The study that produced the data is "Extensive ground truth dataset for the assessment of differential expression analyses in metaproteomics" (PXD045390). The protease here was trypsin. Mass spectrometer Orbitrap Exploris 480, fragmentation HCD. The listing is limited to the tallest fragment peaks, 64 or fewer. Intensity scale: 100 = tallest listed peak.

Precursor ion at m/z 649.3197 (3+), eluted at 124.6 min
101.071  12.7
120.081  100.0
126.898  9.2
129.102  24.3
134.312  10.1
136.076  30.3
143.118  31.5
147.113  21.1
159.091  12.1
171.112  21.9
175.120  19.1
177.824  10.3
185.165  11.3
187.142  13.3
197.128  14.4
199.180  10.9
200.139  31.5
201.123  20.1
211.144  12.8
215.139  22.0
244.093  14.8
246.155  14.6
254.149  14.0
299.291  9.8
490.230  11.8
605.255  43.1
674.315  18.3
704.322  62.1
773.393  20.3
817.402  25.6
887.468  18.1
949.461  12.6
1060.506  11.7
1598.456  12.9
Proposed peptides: {"AVTAMEAVLDQLVDEDAR": "very high"}
Monoisotopic mass: 1944.9463 Da | Precursor mass error: -4.6 ppm | Matched intensity: 47% | Bonds covered: 10 of 17 | Residues whose order the peaks leave open: A1-V2, T3-A7, D10-Q11, E15-D16
Peak identities: 175.120 y1; 246.155 y2; 490.230 y4; 605.255 y5; 704.322 y6; 817.402 y7; 1060.506 y9; 171.112 b2; 674.315 b7; 773.393 b8; 254.149 b3-18; 143.118 a2; 201.123 VT internal; 244.093 DQ internal; 101.071 imm Q